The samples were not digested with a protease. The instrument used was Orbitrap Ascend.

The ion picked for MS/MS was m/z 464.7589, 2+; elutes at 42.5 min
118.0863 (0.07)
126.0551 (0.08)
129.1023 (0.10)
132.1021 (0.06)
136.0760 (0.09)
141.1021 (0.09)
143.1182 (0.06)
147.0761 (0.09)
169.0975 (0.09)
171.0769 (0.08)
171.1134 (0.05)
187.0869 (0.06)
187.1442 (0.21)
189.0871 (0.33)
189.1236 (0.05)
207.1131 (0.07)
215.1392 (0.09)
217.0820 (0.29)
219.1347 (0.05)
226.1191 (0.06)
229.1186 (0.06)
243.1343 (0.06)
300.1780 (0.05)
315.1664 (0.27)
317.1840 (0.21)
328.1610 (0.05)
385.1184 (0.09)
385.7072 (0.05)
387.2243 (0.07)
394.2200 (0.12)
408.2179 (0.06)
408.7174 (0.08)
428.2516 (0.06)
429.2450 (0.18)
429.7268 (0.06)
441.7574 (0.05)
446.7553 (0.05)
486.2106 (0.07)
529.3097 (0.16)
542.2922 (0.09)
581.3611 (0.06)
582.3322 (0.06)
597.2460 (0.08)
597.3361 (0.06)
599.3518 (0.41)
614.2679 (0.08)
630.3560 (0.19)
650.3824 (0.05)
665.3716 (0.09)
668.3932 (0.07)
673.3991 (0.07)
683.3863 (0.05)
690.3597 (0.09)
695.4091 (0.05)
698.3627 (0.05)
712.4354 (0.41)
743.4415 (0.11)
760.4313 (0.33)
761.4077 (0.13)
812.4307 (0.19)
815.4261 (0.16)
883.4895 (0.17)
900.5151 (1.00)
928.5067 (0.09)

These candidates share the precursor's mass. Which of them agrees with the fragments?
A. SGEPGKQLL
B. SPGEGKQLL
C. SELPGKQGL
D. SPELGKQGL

SELPGKQGL, candidate C.

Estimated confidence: near certain
Identified fragments: 599.3518 [y6], 712.4354 [y7], 189.0871 [a2], 217.0820 [b2], 317.1840 [y3], 928.5067 [precursor], 132.1021 [y1], 428.2516 [y4-NH3], 189.1236 [y2], 171.1134 [y2-H2O], 695.4091 [y7-NH3], 300.1780 [y6 2+]